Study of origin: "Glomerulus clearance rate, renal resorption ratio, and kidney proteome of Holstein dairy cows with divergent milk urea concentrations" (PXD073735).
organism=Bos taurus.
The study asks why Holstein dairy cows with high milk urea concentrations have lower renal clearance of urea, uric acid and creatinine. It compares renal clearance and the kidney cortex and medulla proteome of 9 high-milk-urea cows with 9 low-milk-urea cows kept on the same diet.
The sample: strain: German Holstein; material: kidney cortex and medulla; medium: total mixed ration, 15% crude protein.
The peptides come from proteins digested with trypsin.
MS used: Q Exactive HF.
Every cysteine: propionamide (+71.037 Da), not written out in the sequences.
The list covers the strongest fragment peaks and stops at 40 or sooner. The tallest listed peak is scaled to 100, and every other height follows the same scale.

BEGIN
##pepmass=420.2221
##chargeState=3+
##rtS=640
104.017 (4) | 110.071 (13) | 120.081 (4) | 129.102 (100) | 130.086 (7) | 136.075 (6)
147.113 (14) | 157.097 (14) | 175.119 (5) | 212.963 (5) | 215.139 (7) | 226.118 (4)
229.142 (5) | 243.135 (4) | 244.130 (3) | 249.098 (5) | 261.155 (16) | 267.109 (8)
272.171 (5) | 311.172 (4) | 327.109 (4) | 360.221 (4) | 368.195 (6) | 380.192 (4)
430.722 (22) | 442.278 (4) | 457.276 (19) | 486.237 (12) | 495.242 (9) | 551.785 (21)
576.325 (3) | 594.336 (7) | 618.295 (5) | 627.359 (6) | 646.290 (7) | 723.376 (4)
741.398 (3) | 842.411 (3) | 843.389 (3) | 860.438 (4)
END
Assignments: 147.113 = y1 +K, 261.155 = y2 +N, 360.221 = y3 +V, 457.276 = y4 +P, 229.142 = y4^2, 594.336 = y5 +H, 723.376 = y6 +E, 860.438 = y7 +H, 430.722 = y7^2, 495.242 = y8^2 +E, 551.785 = y9^2 +I, 368.195 = y9^3, 157.097 = b2 +GV, 130.086 = y1-NH3, 244.130 = y2-NH3, 486.237 = y8-H2O^2, 129.102 = a2, 215.139 = int(IE-CO), 243.135 = int(IE), 249.098 = int(EH-H2O), 267.109 = int(EH), 311.172 = int(PVN), 380.192 = int(IEH), 110.071 = H immonium
Proposed peptide: GVIEHEHPVNK
Confidence: 0.99
Could also be: none
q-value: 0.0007; Protein: DAB adaptor protein 2 (DAB2, F1N371); Location: 110-120; Species: Bos taurus; Measured neutral mass: 1257.644 Da; Peptide ends: one end was not made by the enzyme